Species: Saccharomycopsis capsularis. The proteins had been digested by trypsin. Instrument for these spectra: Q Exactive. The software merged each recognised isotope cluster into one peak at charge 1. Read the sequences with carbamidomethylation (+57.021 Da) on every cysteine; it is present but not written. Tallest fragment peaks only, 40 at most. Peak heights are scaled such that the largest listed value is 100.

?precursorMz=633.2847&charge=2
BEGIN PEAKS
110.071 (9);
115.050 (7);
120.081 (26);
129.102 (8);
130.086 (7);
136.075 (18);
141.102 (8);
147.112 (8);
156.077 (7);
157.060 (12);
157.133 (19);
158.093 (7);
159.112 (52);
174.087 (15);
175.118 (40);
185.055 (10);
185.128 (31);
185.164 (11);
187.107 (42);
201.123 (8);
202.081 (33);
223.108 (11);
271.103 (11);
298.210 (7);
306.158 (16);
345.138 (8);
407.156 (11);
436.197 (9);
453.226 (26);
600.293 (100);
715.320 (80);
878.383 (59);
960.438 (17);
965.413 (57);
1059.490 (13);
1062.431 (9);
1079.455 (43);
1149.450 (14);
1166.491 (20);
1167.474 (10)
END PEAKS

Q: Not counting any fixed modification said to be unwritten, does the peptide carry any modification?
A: Modifications to report: none.

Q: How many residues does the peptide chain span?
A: 10 residues long.

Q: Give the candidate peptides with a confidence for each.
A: VSNSYDFFMR - high, 99%

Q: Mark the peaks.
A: 120.08: immonium F, 136.08: immonium Y, 158.09: y1-NH3, 159.11: a2, 174.09: internal-SN-CO, 175.12: y1, 187.11: b2, 202.08: internal-SN, 306.16: y2, 436.20: y3-NH3, 453.23: y3, 600.29: y4, 715.32: y5, 878.38: y6, 965.41: y7, 1062.43: y8-NH3, 1079.46: y8, 1166.49: y9

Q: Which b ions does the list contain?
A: b2.

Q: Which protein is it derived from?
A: aspartate--tRNA ligase (DASC09_031610, A0AAV5QMP2, Saccharomycopsis crataegensis), residues 459 to 468.

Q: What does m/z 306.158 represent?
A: m/z 306.158 represents y2, namely the last 2 residues (MR), charge 1+.

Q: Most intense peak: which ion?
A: The ion y4 accounts for m/z 600.293: the last 4 residues (FFMR), charge 1+.